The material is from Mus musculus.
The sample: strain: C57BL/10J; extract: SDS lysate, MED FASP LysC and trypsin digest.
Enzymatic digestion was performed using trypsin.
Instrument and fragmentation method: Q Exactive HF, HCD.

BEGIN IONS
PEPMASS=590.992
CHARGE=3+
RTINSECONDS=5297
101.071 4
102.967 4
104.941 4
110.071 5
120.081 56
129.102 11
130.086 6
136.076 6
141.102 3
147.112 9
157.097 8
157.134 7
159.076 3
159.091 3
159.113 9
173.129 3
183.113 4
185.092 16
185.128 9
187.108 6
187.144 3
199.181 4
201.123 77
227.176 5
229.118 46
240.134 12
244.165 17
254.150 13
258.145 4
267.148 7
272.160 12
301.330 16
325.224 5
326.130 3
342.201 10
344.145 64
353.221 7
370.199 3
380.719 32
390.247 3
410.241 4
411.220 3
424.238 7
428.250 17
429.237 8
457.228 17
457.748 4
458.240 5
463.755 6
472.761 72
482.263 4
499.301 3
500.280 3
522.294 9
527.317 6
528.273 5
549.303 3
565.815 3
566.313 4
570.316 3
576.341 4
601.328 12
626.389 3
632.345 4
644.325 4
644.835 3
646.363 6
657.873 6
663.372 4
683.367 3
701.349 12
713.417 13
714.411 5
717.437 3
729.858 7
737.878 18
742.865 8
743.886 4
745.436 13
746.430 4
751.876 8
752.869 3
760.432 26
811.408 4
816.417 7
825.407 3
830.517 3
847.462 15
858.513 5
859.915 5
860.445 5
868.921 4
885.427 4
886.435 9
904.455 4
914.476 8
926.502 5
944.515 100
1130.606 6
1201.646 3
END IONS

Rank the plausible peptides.
  DLDLLASVPSPSSVSRK 99%

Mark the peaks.
944.515 = y9, 201.123 = a2, 472.761 = y9^2+, 344.145 = b3, 229.118 = b2, 380.719 = y7^2+, 760.432 = y7, 457.228 = b4, 185.092 = internal PS, 847.462 = y8, 254.150 = internal LAS-H2O, 272.160 = internal LAS, 240.134 = internal ASV-H2O, 601.328 = y12^2+, 129.102 = y1-H2O, 342.201 = internal LDL, 159.113 = internal SV-CO, 147.112 = y1, 185.128 = internal LA, 522.294 = y10^2+, 157.097 = internal PS-CO, 429.237 = a4, 424.238 = y8^2+, 157.134 = internal LA-CO, 646.363 = y6-NH3, 187.108 = internal SV, 657.873 = y13^2+, 130.086 = y1-NH3, 1130.606 = y11, 463.755 = y9-H2O^2+, 714.411 = y14^2+, 227.176 = internal LL, 926.502 = y9-H2O, 576.341 = y5, 663.372 = y6, 199.181 = internal LL-CO, 566.313 = y11^2+ isotope, 258.145 = internal ASV, 1201.646 = y12, 159.076 = internal AS, 565.815 = y11^2+, 570.316 = b5, 390.247 = y3, 326.130 = b3-H2O

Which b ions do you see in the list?
b2, b3, b4 and b5.

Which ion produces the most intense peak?
The ion observed at m/z 944.515 is y9. It represents the last 9 residues (PSPSSVSRK), charge 1+.